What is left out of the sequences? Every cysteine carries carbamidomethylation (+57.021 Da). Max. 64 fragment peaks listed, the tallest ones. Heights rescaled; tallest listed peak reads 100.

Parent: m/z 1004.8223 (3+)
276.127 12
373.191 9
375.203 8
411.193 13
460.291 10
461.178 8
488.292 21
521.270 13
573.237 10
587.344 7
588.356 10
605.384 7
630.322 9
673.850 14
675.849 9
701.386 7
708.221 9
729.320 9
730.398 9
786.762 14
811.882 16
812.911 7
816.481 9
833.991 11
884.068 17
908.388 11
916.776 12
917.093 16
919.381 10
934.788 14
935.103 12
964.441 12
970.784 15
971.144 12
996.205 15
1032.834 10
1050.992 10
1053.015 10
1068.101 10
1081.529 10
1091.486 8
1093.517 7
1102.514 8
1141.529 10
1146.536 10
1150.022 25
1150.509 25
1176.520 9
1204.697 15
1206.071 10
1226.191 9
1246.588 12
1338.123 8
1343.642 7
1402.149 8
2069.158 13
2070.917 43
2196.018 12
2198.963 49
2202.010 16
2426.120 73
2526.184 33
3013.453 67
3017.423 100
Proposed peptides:
1. LVQFVQVQPSYANTTYQHNFCQPSR [probable]
Modified residues: only the fixed ones | Elemental formula: C134H198N38O40S | Precursor mass error: +3.4 ppm | Bonds covered: 6 of 24 | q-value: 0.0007 | Protein: Domain of unknown function with conserved HDNR motif domain-containing protein (BC048562, Q8CDT2) | Protein's organism: Mus musculus | Measured neutral mass: 3011.445 Da
Ion assignments:
276.127 12 ?
373.191 9 ?
375.203 8 internal-VQF
411.193 13 ?
460.291 10 a4
461.178 8 ?
488.292 21 b4
521.270 13 ?
573.237 10 ?
587.344 7 b5
588.356 10 ?
605.384 7 ?
630.322 9 ?
673.850 14 ?
675.849 9 ?
701.386 7 ?
708.221 9 ?
729.320 9 ?
730.398 9 ?
786.762 14 ?
811.882 16 ?
812.911 7 ?
816.481 9 ?
833.991 11 ?
884.068 17 ?
908.388 11 y7
916.776 12 ?
917.093 16 ?
919.381 10 ?
934.788 14 ?
935.103 12 ?
964.441 12 ?
970.784 15 ?
971.144 12 ?
996.205 15 ?
1032.834 10 ?
1050.992 10 ?
1053.015 10 b18²⁺
1068.101 10 ?
1081.529 10 ?
1091.486 8 y18-NH3²⁺
1093.517 7 ?
1102.514 8 ?
1141.529 10 ?
1146.536 10 ?
1150.022 25 ?
1150.509 25 ?
1176.520 9 ?
1204.697 15 ?
1206.071 10 ?
1226.191 9 ?
1246.588 12 ?
1338.123 8 ?
1343.642 7 ?
1402.149 8 ?
2069.158 13 ?
2070.917 43 y17
2196.018 12 ?
2198.963 49 y18
2202.010 16 ?
2426.120 73 y20
2526.184 33 b21
3013.453 67 ?
3017.423 100 ?

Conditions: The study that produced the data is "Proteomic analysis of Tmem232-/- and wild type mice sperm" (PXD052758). The sample is from Mus musculus. Sample conditions: material: sperm from caudal epididymis; time: 8 weeks old; multiplexed genotypes: Tmem232 knockout and wild type. Proteolysis was carried out with trypsin. Instrument of acquisition: timsTOF Pro. Multiply charged fragments may be listed at their singly charged m/z, since the data were charge-deconvoluted.